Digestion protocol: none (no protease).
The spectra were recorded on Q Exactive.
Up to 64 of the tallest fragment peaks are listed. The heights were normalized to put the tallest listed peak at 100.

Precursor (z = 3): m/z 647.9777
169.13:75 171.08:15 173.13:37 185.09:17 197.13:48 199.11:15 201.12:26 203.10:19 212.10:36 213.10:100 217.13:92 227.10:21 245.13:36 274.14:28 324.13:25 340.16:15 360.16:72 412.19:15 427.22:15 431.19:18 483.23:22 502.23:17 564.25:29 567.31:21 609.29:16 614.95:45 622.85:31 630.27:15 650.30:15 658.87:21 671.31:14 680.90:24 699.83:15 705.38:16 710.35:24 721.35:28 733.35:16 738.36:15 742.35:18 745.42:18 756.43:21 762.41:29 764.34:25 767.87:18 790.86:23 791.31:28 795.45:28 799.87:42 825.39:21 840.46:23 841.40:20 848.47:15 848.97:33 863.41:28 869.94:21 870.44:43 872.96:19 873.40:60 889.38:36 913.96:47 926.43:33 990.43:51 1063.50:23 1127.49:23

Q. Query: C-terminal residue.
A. G (glycine).

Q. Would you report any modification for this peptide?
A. Yes, the peptide is modified: oxidation on M14.

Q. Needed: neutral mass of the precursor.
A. Using (m/z − 1.00728) × 3, the mass is 1940.911 Da.

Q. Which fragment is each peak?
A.
y2+	213.10
y4+	412.19
y5+	483.23
y6+	630.27
y9+	889.38
y10+	990.43
y11+	1127.49
y11++	564.25
y13++	671.31
y15++	742.35
y16++	799.87
y17++	873.40
y18+++	614.95
b2+	197.13
y3-NH3+	324.13
y8-CH4SO+	738.36
y9-CH4SO+	825.39
y10-CH4SO+	926.43
y11-CH4SO+	1063.50
y15-CH4SO++	710.35
y15-H2O++	733.35
y16-CH4SO++	767.87
y16-H2O++	790.86
y17-CH4SO++	841.40
b14-H2O++	721.35
a2+	169.13
internal PFD	360.16
internal PFDA	431.19
internal PFDAA	502.23

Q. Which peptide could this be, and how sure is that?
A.
1. VPFDAATLHTSTAM(ox)AAQHG (confident)